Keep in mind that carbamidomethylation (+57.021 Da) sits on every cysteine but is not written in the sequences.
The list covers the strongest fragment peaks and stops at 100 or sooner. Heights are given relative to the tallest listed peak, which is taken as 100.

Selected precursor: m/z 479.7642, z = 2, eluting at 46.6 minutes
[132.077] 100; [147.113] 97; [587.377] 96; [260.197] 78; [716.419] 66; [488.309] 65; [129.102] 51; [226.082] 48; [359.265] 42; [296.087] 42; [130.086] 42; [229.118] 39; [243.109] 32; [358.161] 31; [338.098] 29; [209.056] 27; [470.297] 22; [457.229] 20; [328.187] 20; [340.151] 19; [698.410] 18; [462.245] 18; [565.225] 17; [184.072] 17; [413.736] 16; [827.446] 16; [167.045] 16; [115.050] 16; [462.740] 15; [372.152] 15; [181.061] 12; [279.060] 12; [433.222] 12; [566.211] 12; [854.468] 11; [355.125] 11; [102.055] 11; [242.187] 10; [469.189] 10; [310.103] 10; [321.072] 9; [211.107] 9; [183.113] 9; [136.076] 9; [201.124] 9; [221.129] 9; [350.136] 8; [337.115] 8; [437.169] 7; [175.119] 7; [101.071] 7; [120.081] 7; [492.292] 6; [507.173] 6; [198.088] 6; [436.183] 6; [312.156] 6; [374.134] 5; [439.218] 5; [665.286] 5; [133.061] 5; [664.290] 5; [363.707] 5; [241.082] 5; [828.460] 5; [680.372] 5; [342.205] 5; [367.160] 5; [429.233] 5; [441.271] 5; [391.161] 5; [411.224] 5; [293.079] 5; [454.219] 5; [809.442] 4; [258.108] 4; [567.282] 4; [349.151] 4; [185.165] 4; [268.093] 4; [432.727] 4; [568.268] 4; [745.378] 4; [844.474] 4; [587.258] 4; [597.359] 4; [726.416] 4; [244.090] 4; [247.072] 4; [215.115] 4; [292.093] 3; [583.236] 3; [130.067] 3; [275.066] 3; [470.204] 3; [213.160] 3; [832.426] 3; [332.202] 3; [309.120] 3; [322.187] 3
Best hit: NQEVEVLK
Certainty: secure
Other contenders: none
Modifications: none; Elemental formula: C41H71N11O15; Theoretical neutral mass: 957.5131 Da; Error: +0.8 ppm; Share of listed intensity explained: 59%; Cleavages seen: 7 of 7; Measured neutral mass: 957.514 Da; Cleavage: one end was not made by the enzyme; Stretches of unproven order: none
Identified fragments: immonium Q 101.07 | immonium E 102.06 | y1-H2O 129.10 | y1-NH3 130.09 | y1 147.11 | VL-CO internal 185.17 | EV-CO internal 201.12 | EV-H2O internal 211.11 | VL internal 213.16 | a2 215.12 | b2-NH3 226.08 | EV internal 229.12 | y2-H2O 242.19 | b2 243.11 | QE internal 258.11 | y2 260.20 | VEV internal 328.19 | EVE-H2O internal 340.15 | EVL internal 342.21 | b3-NH3 355.13 | EVE internal 358.16 | y3 359.27 | b3 372.15 | y7-H2O 2+ 413.74 | VEVL internal 441.27 | EVEV internal 457.23 | y4-H2O 470.30 | y4 488.31 | b5-NH3 583.24 | y5 587.38 | y6-H2O 698.41 | y6 716.42 | y7-NH3 827.45 | y7 844.47

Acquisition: The sample under study is from Bombyx mori. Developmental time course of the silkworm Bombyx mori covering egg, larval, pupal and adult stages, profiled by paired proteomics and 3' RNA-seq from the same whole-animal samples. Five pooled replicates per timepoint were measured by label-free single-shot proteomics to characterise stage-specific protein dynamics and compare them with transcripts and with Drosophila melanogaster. Experimental condition: material: whole animal; time: egg, freshly laid (white); stage: egg. Protease used: trypsin. MS2 spectra: HCD, acquired on Orbitrap Exploris 480.